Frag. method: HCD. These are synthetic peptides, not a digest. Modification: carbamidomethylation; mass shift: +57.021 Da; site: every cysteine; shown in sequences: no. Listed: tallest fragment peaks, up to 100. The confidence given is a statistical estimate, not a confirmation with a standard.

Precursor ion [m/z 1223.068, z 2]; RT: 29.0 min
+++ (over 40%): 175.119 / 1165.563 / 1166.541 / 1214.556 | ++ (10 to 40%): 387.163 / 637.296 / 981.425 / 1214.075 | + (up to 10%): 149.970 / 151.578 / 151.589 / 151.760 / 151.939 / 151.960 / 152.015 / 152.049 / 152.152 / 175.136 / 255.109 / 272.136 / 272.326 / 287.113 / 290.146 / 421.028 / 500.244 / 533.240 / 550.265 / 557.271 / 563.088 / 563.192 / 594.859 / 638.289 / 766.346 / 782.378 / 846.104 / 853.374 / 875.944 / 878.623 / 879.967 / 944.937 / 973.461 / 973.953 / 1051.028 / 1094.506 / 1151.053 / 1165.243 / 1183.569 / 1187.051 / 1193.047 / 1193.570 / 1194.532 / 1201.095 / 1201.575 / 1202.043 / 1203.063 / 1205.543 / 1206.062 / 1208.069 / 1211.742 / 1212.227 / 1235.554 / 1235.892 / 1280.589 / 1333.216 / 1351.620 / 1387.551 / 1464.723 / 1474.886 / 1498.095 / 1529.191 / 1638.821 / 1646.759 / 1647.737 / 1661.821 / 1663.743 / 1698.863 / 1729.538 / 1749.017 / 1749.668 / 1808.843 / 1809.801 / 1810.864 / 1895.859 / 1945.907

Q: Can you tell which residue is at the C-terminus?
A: Arginine (R).

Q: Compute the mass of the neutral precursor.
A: It is 2444.121 Da, since (m/z − 1.00728) × 2 gives that value.

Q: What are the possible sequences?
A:
1) DRDLGPQPSQAGLEGASESPYDR [0.99]

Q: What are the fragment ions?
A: 175.119: y1+, 290.146: y2+, 550.265: y4+, 637.296: y5+, 766.346: y6+, 853.374: y7+, 981.425: y9+, 1280.589: y12+, 1351.620: y13+, 1663.743: y16+, 944.937: y18++, 1945.907: y19+, 973.461: y19++, 272.136: b2+, 387.163: b3+, 500.244: b4+, 557.271: b5+, 782.378: b7+, 1094.506: b10+, 1165.563: b11+, 1464.723: b14+, 1808.843: b18+, 1895.859: b19+, 533.240: y4-NH3+, 1646.759: y16-NH3+, 255.109: b2-NH3+, 1205.543: b12-NH3+, 1661.821: b17-H2O+, 1214.075: prec-H2O++, 1214.556: prec-NH3++

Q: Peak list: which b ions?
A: b2, b3, b4, b5, b7, b10, b11, b14, b18 and b19.

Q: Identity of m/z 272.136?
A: The ion b2+ accounts for m/z 272.136: the first 2 residues (DR), charge 1+.

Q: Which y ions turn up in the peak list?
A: y1, y2, y4, y5, y6, y7, y9, y12, y13, y16, y18 and y19.